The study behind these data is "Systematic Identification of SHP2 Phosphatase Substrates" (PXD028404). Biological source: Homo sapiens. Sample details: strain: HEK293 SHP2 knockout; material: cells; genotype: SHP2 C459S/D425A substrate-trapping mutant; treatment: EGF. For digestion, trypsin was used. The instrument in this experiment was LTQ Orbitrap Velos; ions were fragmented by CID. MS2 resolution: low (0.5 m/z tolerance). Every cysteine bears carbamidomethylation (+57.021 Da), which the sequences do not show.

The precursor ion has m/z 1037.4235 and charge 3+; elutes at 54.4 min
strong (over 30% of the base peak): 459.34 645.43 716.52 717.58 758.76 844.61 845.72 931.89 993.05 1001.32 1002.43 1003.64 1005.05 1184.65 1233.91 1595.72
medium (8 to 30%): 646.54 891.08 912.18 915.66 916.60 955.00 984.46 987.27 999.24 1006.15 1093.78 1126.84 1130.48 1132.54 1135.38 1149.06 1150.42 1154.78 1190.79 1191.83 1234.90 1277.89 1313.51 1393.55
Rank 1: IAPCPS[Phospho]Q[Deamidated]DSLYS[Phospho]DPLDSTSAQAGEGVQR
P(correct): 0.90
Modifications: phosphorylation on S6, deamidation on Q7 and phosphorylation on S12
Formula: C122H194N34O55P2S
Backbone bonds with an ion: 10 of 27
What each peak is: y4 at 459.34, y6 at 645.43, y6+i at 646.54, y7 at 716.52, y7+i at 717.58, y15^2 at 758.76, y8 at 844.61, b16-H3PO4^2 at 912.18, y9 at 915.66, y10 at 1002.43, precursor-H3PO4^3 at 1005.05, b10-H2O at 1132.54, b21-H3PO4^2 at 1149.06, b10 at 1150.42, b22-H3PO4^2 at 1184.65, y12 at 1190.79, y12+i at 1191.83, b22^2 at 1233.91, b24-H3PO4^2 or y23-H2O^2 at 1277.89, b11 at 1313.51, b13 at 1595.72